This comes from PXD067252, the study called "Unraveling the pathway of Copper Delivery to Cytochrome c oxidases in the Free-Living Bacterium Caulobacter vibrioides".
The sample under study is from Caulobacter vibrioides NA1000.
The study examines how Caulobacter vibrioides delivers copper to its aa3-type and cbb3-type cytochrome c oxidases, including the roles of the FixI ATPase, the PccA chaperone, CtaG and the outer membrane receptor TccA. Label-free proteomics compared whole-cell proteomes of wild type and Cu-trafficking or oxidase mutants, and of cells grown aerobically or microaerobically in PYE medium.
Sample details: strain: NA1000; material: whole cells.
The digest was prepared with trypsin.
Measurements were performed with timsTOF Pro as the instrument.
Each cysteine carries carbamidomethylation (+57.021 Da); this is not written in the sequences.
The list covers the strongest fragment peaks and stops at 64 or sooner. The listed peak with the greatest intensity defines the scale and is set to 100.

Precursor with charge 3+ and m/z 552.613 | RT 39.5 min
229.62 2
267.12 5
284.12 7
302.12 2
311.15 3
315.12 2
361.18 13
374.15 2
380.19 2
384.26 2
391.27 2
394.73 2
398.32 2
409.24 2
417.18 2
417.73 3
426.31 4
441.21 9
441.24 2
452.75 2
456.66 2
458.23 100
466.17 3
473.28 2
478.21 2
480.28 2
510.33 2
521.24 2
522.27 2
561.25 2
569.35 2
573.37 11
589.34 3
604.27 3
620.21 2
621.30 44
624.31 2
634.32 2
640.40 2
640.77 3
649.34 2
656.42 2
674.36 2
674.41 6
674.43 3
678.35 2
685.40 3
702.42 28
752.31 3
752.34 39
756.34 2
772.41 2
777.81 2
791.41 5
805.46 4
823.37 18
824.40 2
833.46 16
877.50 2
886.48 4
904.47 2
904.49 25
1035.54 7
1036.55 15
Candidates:
1. KAILFEMAMYPGER	confident
PTMs: none; Formula: C75H118N18O20S2; Explained intensity: 75%; Bond coverage: 8 of 13; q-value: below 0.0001; Source protein: Xaa-pro dipeptidyl-peptidase (CCNA_02237, A0A0H3CBJ5); Organism: Caulobacter vibrioides; Precursor neutral mass: 1654.817 Da; Residues whose order the peaks leave open: K1-L4, G12-R14
What each peak is: y4++ at 229.62 | int. PGE at 284.12 | y5++ at 311.15 | y3 at 361.18 | b4 at 426.31 | y4-NH3 at 441.21 | b8++ at 452.75 | y4 at 458.23 | int. LFEM at 521.24 | b5 at 573.37 | y5-NH3 at 604.27 | y5 at 621.30 | b6 at 702.42 | y6 at 752.34 | a7 at 805.46 | y7 at 823.37 | b7 at 833.46 | b8-H2O at 886.48 | b8 at 904.49 | b9 at 1035.54